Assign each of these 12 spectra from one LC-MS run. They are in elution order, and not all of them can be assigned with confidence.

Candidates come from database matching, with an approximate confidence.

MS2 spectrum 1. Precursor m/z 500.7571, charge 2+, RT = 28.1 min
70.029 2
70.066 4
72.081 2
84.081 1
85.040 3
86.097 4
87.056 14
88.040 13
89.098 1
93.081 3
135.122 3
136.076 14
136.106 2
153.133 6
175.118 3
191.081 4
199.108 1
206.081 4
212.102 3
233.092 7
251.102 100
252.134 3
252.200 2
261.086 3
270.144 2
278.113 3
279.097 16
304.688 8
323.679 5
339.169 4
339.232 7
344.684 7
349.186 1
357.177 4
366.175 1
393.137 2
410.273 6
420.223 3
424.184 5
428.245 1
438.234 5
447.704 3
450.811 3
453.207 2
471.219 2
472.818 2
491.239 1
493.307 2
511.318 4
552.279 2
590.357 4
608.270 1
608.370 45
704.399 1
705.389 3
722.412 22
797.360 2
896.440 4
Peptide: DYNPTASVK[Label:13C(6)] 0.99
Error: +2.8 ppm; Intensity explained: 78%
Fragment annotation: imm. P = 70.07; imm. V = 72.08; imm. N = 87.06; a1 = 88.04; y1-18 = 135.12; imm. Y = 136.08; y1-17 = 136.11; y1 = 153.13; int PT = 199.11; int NP = 212.10; a2 = 251.10; int PTA-18 = 252.13; y2 = 252.20; b2-18 = 261.09; int PTA = 270.14; int YN = 278.11; b2 = 279.10; y6^2 = 304.69; y3 = 339.23; int PTAS = 357.18; b3 = 393.14; y4 = 410.27; y5-18 = 493.31; y5 = 511.32; y6-18 = 590.36; y6 = 608.37; y7-18 = 704.40; y7-17 = 705.39; y7 = 722.41

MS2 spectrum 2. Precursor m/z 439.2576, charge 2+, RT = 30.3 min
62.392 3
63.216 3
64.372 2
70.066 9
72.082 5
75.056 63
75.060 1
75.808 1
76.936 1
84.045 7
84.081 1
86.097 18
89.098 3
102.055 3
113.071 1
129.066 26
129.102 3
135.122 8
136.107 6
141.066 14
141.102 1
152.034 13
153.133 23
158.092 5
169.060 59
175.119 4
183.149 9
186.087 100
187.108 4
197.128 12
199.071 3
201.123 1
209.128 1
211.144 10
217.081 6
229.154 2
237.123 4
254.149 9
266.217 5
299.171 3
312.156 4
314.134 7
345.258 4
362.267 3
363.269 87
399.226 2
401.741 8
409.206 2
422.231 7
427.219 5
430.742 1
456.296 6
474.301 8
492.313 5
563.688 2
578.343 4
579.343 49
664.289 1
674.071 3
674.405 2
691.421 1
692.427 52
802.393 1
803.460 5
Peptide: GQISEPLK[Label:13C(6)] 0.99
Error: -0.6 ppm; Intensity explained: 70%
Fragment annotation: imm. P = 70.07; imm. E-18 = 84.05; imm. L/I = 86.10; imm. E = 102.06; y1-18 = 135.12; y1-17 = 136.11; y1 = 153.13; a2 = 158.09; b2-17 = 169.06; int PL-28 = 183.15; b2 = 186.09; int SE-18 = 199.07; int IS = 201.12; int PL = 211.14; int SE = 217.08; y2 = 266.22; b3 = 299.17; int SEP = 314.13; y3-18 = 345.26; y3 = 363.27; y7-18^2 = 401.74; int ISEP = 427.22; precursor-17^2 = 430.74; y4-18 = 474.30; y4 = 492.31; y5 = 579.34; y6 = 692.43; y7-17 = 803.46

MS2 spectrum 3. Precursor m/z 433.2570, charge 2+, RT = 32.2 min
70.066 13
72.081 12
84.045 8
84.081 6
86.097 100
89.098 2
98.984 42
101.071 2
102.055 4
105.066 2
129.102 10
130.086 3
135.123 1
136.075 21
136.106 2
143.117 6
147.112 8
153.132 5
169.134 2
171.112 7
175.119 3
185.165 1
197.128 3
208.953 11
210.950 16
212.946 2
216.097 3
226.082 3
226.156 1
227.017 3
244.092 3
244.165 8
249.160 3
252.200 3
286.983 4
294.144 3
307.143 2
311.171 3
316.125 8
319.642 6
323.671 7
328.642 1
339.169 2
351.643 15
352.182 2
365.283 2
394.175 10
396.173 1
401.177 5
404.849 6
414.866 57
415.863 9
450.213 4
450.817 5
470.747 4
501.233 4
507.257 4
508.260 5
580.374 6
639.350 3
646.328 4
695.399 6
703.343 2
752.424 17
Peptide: LGDSQLVK[Label:13C(6)] 0.85
Error: -2.0 ppm; Intensity explained: 34%
Fragment annotation: imm. V = 72.08; imm. Q-17 = 84.05; imm. L/I = 86.10; imm. Q = 101.07; y1-18 = 135.12; y1-17 = 136.11; a2 = 143.12; y1 = 153.13; b2 = 171.11; y2 = 252.20; y3 = 365.28; b5 = 501.23; y5 = 580.37; y6 = 695.40; y7 = 752.42

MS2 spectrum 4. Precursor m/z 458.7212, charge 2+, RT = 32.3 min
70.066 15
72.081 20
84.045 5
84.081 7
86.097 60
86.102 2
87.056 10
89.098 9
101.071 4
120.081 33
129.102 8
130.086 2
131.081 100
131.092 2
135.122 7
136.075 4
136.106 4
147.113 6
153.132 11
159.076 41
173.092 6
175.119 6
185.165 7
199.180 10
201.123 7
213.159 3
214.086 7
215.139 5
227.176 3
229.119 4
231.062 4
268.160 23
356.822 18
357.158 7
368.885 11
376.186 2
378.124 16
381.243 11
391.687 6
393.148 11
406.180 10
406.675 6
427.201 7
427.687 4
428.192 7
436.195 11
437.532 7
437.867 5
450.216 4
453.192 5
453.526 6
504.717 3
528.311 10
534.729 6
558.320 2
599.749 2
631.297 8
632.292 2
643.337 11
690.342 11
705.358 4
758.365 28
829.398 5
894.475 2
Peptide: SADDFIDK[Label:13C(6)] 0.99
Error: -0.3 ppm; Intensity explained: 53%
Fragment annotation: imm. L/I = 86.10; imm. F = 120.08; a2 = 131.08; y1-18 = 135.12; y1-17 = 136.11; y1 = 153.13; b2 = 159.08; int ID-28 = 201.12; int ID = 229.12; int DD = 231.06; y2 = 268.16; int DFI = 376.19; y3 = 381.24; y4 = 528.31; y5 = 643.34; y6 = 758.37; y7 = 829.40

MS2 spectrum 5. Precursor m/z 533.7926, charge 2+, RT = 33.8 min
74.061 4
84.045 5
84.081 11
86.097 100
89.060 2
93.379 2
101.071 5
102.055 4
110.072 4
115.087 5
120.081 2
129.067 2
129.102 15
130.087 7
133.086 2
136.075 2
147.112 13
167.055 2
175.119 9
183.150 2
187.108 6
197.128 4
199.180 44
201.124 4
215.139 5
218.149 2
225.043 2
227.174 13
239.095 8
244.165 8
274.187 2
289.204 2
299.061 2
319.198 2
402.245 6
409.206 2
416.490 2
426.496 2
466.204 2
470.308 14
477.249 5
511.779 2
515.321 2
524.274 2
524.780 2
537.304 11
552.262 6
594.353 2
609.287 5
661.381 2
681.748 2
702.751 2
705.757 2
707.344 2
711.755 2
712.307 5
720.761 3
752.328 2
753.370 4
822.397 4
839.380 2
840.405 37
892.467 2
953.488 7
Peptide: LLSTDPVTAK and a sodium ion in place of a proton (+21.982 Da), position not fixed by the fragments 0.90
Fragment annotation: imm. T = 74.06; imm. K-17 = 84.08; imm. L/I = 86.10; y1-18 = 129.10; y1-17 = 130.09; y1 = 147.11; int PV = 197.13; a2 = 199.18; y2-17 = 201.12; y2 = 218.15; b2 = 227.17; y3 = 319.20; y9^2 = 477.25; y5 = 515.32; precursor-18^2 = 524.78; b5 = 552.26; y7 = 753.37; y8-18 = 822.40; y8 = 840.41; y9 = 953.49

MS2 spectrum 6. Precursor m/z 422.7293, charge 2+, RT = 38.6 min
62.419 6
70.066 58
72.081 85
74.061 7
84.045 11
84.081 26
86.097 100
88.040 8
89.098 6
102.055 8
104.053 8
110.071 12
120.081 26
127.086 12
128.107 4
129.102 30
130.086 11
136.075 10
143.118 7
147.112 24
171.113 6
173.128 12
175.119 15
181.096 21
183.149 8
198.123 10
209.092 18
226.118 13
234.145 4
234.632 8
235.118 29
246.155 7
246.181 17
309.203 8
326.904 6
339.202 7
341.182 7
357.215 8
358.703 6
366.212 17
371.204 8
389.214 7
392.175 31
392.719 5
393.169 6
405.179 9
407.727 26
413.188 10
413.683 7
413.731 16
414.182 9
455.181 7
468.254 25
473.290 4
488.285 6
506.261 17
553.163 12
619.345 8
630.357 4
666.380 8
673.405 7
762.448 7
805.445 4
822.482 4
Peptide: [Delta:H(2)C(2)]-QALMEVK 0.85
Error: -9.9 ppm; Intensity explained: 46%
Fragment annotation: imm. V = 72.08; imm. E-18 = 84.05; imm. K-17 = 84.08; imm. L/I = 86.10; imm. E = 102.06; imm. M = 104.05; a1 = 127.09; y1-18 = 129.10; y1-17 = 130.09; y1 = 147.11; a2 = 198.12; b2-17 = 209.09; b2 = 226.12; y2 = 246.18; b3 = 339.20; y3-18 = 357.22; precursor-18^2 = 413.73; y4 = 506.26; y5 = 619.35

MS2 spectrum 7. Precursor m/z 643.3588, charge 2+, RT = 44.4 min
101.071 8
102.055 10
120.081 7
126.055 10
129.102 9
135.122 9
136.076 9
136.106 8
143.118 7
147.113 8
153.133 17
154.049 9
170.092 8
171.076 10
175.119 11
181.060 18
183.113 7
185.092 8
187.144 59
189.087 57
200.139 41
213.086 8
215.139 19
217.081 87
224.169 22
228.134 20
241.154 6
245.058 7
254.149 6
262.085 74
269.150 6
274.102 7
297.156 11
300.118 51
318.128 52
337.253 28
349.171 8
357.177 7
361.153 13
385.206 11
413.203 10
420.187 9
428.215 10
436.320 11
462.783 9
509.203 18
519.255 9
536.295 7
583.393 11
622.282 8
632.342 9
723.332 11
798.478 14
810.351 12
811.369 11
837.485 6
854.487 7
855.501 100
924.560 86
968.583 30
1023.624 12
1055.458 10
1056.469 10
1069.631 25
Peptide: SETLGSQFVLAK[Label:13C(6)] 0.99
Error: +0.7 ppm; Intensity explained: 53%
Fragment annotation: imm. Q = 101.07; imm. E = 102.06; imm. F = 120.08; y1-18 = 135.12; y1-17 = 136.11; y1 = 153.13; int TL-28 = 187.14; a2 = 189.09; int TL = 215.14; b2 = 217.08; y2 = 224.17; b3-18 = 300.12; b3 = 318.13; y3 = 337.25; b4-18 = 413.20; int GSQF = 420.19; y4 = 436.32; y5 = 583.39; y7 = 798.48; y8-18 = 837.49; y8 = 855.50; y9 = 968.58; y10 = 1069.63

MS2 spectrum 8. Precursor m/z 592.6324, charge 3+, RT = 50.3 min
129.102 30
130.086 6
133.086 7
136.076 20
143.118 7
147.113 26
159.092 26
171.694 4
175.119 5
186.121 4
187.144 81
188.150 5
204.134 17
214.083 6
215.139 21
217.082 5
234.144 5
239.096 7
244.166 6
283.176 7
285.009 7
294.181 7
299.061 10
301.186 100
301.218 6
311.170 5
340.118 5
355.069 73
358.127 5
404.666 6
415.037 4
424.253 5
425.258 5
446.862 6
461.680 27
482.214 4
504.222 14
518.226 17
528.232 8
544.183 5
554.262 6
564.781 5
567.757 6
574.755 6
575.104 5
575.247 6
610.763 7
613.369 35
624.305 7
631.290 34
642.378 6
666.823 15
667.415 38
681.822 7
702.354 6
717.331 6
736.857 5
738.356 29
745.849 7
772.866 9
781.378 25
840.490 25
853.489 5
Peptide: TLASAGGPDNLVLLDPGK, carrying a calcium ion in place of two protons (+37.947 Da) at an undetermined site 0.40
Fragment annotation: y1-18 = 129.10; y1-17 = 130.09; y1 = 147.11; y2-18 = 186.12; a2 = 187.14; y2 = 204.13; b2 = 215.14; y3-18 = 283.18; y3 = 301.19; y6 = 642.38; y13^2 = 666.82; y15-18^2 = 736.86; y16-17^2 = 772.87; y16^2 = 781.38

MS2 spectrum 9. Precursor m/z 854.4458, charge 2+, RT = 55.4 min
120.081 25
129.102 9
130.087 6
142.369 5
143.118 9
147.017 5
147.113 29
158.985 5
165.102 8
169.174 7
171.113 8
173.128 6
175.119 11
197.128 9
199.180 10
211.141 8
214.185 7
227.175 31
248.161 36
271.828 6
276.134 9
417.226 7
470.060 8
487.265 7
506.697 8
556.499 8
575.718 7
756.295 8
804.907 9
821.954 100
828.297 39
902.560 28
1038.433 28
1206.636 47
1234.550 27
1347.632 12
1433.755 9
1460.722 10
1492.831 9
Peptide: VAEDEFDPIPVLITK and a sodium ion in place of a proton (+21.982 Da), position not fixed by the fragments 0.90
Fragment annotation: imm. F = 120.08; y1-18 = 129.10; y1-17 = 130.09; a2 = 143.12; y1 = 147.11; b2 = 171.11; y2 = 248.16; y14^2 = 804.91; b7 = 828.30; b9 = 1038.43; b11 = 1234.55; b12 = 1347.63; b13 = 1460.72

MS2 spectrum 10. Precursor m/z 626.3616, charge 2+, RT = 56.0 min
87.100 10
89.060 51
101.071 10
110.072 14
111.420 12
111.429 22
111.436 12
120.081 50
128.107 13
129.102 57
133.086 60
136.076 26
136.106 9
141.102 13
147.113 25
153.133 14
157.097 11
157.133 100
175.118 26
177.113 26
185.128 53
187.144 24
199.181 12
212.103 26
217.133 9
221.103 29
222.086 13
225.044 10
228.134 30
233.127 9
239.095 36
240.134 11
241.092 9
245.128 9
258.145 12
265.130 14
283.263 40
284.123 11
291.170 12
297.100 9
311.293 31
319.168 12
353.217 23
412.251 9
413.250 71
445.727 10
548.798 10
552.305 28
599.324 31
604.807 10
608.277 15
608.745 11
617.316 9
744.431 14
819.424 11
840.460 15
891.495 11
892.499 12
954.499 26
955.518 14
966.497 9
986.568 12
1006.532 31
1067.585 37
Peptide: AILNLQWPYK[Label:13C(6)] 0.99
Error: -2.6 ppm; Intensity explained: 29%
Fragment annotation: imm. Q = 101.07; imm. Y = 136.08; y1-17 = 136.11; y1 = 153.13; a2 = 157.13; b2 = 185.13; b4 = 412.25; y3 = 413.25; y4 = 599.32; y6 = 840.46; y7 = 954.50; y8 = 1067.59

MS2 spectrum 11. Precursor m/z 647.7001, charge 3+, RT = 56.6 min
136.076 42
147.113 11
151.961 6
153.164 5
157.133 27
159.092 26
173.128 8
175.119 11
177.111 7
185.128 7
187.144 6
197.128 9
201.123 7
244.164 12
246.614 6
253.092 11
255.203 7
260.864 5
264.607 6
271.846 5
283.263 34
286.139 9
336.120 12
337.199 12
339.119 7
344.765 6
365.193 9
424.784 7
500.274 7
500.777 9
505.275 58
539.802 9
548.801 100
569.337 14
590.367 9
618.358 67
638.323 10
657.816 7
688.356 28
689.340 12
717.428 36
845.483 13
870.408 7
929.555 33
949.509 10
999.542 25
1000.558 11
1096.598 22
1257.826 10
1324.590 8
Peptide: [Delta:H(2)C(2)]-LLHDLVQPPTITQQSPK 0.80
Fragment annotation: y1 = 147.11; y2 = 244.16; int HD = 253.09; y9^2 = 500.27; y9^2 M+1 = 500.78; b4 = 505.28; y10^2 = 548.80; a5 = 590.37; b5 = 618.36; y6 = 688.36; b6 = 717.43; b7 = 845.48; y9 = 999.54; y10 = 1096.60

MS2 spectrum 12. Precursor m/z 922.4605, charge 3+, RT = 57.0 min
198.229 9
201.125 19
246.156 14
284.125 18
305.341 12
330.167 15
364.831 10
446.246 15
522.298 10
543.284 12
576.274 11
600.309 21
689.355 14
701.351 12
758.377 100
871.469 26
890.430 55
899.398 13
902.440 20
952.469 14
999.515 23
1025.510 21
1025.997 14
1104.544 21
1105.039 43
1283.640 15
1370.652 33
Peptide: SIELDGTFVGTEVPGELGALGTGPAEAR and a sodium ion in place of a proton (+21.982 Da), position not fixed by the fragments 0.40
Fragment annotation: b2 = 201.13; y2 = 246.16; int PGE = 284.13; b3 = 330.17; y5 = 543.28; y6 = 600.31; y15-18^2 = 689.36; y7 = 701.35; y8 = 758.38; y9 = 871.47; y19^2 = 902.44; y11 = 999.52; y21^2 = 1025.51; y23^2 = 1104.54; y23^2 M+1 = 1105.04; b13 = 1370.65

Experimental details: The analysed material came from Mus musculus. The study combines metabolic labelling of live mice with heavy lysine (K6) and proteomic profiling to measure protein turnover and abundance in brain and spinal cord. Mouse models of neurodegeneration (TgCRND8, App NL-F knockin, SOD1-G93A) at presymptomatic and symptomatic ages are compared with age-matched wild-type mice, and ageing wild-type mice are also compared. Recorded for this sample: medium: heavy lysine (13C6-lysine) diet. For digestion, trypsin was used. MS/MS on Q Exactive, fragmentation by HCD.